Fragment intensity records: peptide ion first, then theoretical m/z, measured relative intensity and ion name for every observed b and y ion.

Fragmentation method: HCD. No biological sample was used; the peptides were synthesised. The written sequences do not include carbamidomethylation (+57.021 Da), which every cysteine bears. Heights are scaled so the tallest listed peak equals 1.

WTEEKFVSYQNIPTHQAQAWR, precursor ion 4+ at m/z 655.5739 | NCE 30
m/z 547.778 I 1.000 y9^2 / m/z 1094.549 I 0.760 y9 / m/z 850.419 I 0.370 y14^2 / m/z 661.342 I 0.330 y11^2 / m/z 759.390 I 0.310 y6 / m/z 448.728 I 0.290 y7^2 / m/z 811.736 I 0.240 y20^3 / m/z 631.331 I 0.230 y5 /
m/z 604.320 I 0.180 y10^2 / m/z 973.487 I 0.170 y16^2 / m/z 725.371 I 0.150 y12^2 / m/z 899.953 I 0.150 y15^2 / m/z 806.903 I 0.120 y13^2 / m/z 175.119 I 0.110 y1 / m/z 896.449 I 0.100 y7 / m/z 778.054 I 0.080 y19^3 /
m/z 821.383 I 0.080 b6 / m/z 997.496 I 0.080 y8 / m/z 432.235 I 0.070 y3 / m/z 499.252 I 0.070 y8^2 / m/z 288.134 I 0.040 b2 / m/z 692.025 I 0.040 y17^3 / m/z 920.451 I 0.040 b7 / m/z 1007.483 I 0.040 b8 /
m/z 365.521 I 0.030 y9^3 / m/z 560.294 I 0.030 y4 / m/z 674.314 I 0.030 b5 / m/z 1321.676 I 0.030 y11

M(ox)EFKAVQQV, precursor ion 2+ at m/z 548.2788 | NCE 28
m/z 850.413 I 1.000 b7 / m/z 722.354 I 0.910 b6 / m/z 425.710 I 0.560 b7^2 / m/z 246.145 I 0.550 y2 / m/z 277.085 I 0.510 b2 / m/z 489.739 I 0.470 b8^2 / m/z 424.154 I 0.410 b3 / m/z 819.472 I 0.350 y7 /
m/z 623.286 I 0.300 b5 / m/z 118.086 I 0.200 y1 / m/z 672.404 I 0.180 y6 / m/z 978.471 I 0.160 b8 / m/z 374.203 I 0.130 y3 / m/z 552.249 I 0.110 b4 / m/z 361.681 I 0.060 b6^2 / m/z 948.515 I 0.060 y8 /
m/z 410.240 I 0.040 y7^2 / m/z 544.309 I 0.020 y5

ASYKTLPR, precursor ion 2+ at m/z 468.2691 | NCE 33
m/z 486.303 I 1.000 y4 / m/z 614.398 I 0.540 y5 / m/z 777.462 I 0.200 y6 / m/z 432.751 I 0.180 y7^2 / m/z 385.256 I 0.150 y3 / m/z 307.703 I 0.130 y5^2 / m/z 272.172 I 0.120 y2 / m/z 389.235 I 0.120 y6^2 /
m/z 159.076 I 0.050 b2 / m/z 175.119 I 0.050 y1 / m/z 864.494 I 0.050 y7 / m/z 551.282 I 0.020 b5 / m/z 664.366 I 0.010 b6

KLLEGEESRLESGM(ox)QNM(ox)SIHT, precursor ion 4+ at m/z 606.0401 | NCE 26
m/z 714.870 I 1.000 b13^2 / m/z 788.388 I 0.600 b14^2 / m/z 604.276 I 0.316 y5 / m/z 718.319 I 0.253 y6 / m/z 457.241 I 0.232 y4 / m/z 606.628 I 0.179 b16^3 / m/z 257.124 I 0.168 y2 / m/z 852.417 I 0.147 b15^2 /
m/z 525.928 I 0.137 b14^3 / m/z 642.843 I 0.137 b11^2 / m/z 655.640 I 0.126 b17^3 / m/z 423.692 I 0.105 y7^2 / m/z 686.359 I 0.105 b12^2 / m/z 846.377 I 0.095 y7 / m/z 359.663 I 0.053 y6^2 / m/z 370.208 I 0.053 y3 /
m/z 909.439 I 0.053 b16^2 / m/z 521.780 I 0.042 b9^2 / m/z 578.322 I 0.042 b10^2 / m/z 120.066 I 0.032 y1 / m/z 484.313 I 0.032 b4 / m/z 497.210 I 0.032 y8^2 / m/z 568.614 I 0.032 b15^3 / m/z 727.325 I 0.032 y19^3 /
m/z 799.420 I 0.032 b7 / m/z 242.186 I 0.021 b2 / m/z 302.642 I 0.021 y5^2 / m/z 355.270 I 0.021 b3 / m/z 1033.941 I 0.021 y18^2 / m/z 129.066 I 0.011 y2^2

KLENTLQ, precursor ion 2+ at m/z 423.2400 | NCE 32
m/z 147.076 I 1.000 y1 / m/z 586.320 I 0.250 b5 / m/z 371.229 I 0.090 b3 / m/z 699.404 I 0.080 b6 / m/z 485.272 I 0.070 b4 / m/z 260.160 I 0.060 y2 / m/z 242.186 I 0.030 b2

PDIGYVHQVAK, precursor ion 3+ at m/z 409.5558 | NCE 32
m/z 213.087 I 1.000 b2 / m/z 582.336 I 0.770 y5 / m/z 901.489 I 0.610 y8 / m/z 147.113 I 0.500 y1 / m/z 451.248 I 0.460 y8^2 / m/z 455.725 I 0.400 b8^2 / m/z 218.150 I 0.370 y2 / m/z 445.277 I 0.360 y4 /
m/z 681.404 I 0.330 y6 / m/z 291.672 I 0.310 y5^2 / m/z 546.256 I 0.190 b5 / m/z 326.171 I 0.170 b3 / m/z 383.193 I 0.160 b4 / m/z 507.790 I 0.160 y9^2 / m/z 341.206 I 0.150 y6^2 / m/z 565.304 I 0.140 y10^2 /
m/z 317.218 I 0.130 y3 / m/z 391.695 I 0.120 b7^2 / m/z 782.383 I 0.110 b7 / m/z 422.737 I 0.100 y7^2 / m/z 844.468 I 0.090 y7 / m/z 645.324 I 0.080 b6 / m/z 505.259 I 0.050 b9^2 / m/z 910.442 I 0.020 b8

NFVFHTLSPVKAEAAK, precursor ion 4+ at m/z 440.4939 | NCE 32
m/z 617.362 I 1.000 y6 / m/z 407.245 I 0.810 y8^2 / m/z 489.267 I 0.770 y5 / m/z 466.930 I 0.670 y13^3 / m/z 417.907 I 0.600 y12^3 / m/z 418.230 I 0.530 y4 / m/z 450.761 I 0.530 y9^2 / m/z 557.827 I 0.470 y11^2 /
m/z 147.113 I 0.450 y1 / m/z 626.356 I 0.300 y12^2 / m/z 813.483 I 0.280 y8 / m/z 289.187 I 0.240 y3 / m/z 499.952 I 0.220 y14^3 / m/z 271.832 I 0.180 y8^3 / m/z 900.515 I 0.180 y9 / m/z 218.150 I 0.170 y2 /
m/z 309.184 I 0.170 y6^2 / m/z 716.430 I 0.170 y7 / m/z 262.119 I 0.110 b2 / m/z 507.303 I 0.090 y10^2 / m/z 358.719 I 0.070 y7^2 / m/z 699.891 I 0.070 y13^2 / m/z 1013.599 I 0.070 y10 / m/z 1114.647 I 0.060 y11 /
m/z 361.187 I 0.050 b3 / m/z 548.975 I 0.030 y15^3 / m/z 645.314 I 0.030 b5 / m/z 245.137 I 0.020 y5^2 / m/z 300.843 I 0.020 y9^3 / m/z 508.255 I 0.020 b4 / m/z 749.425 I 0.020 y14^2

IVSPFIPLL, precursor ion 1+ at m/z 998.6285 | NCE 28
m/z 657.397 I 1.000 b6 / m/z 342.239 I 0.850 y3 / m/z 544.313 I 0.830 b5 / m/z 455.323 I 0.280 y4 / m/z 699.444 I 0.270 y6 / m/z 786.476 I 0.130 y7 / m/z 754.450 I 0.090 b7 / m/z 245.186 I 0.080 y2 /
m/z 300.192 I 0.080 b3 / m/z 867.534 I 0.070 b8 / m/z 397.245 I 0.040 b4 / m/z 213.160 I 0.020 b2

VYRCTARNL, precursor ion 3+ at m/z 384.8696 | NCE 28
m/z 527.267 I 1.000 y8^2 / m/z 445.735 I 0.160 y7^2 / m/z 511.253 I 0.050 b8^2 / m/z 473.283 I 0.040 y4 / m/z 734.361 I 0.030 y6 / m/z 402.246 I 0.020 y3 / m/z 574.331 I 0.020 y5 / m/z 454.232 I 0.010 b7^2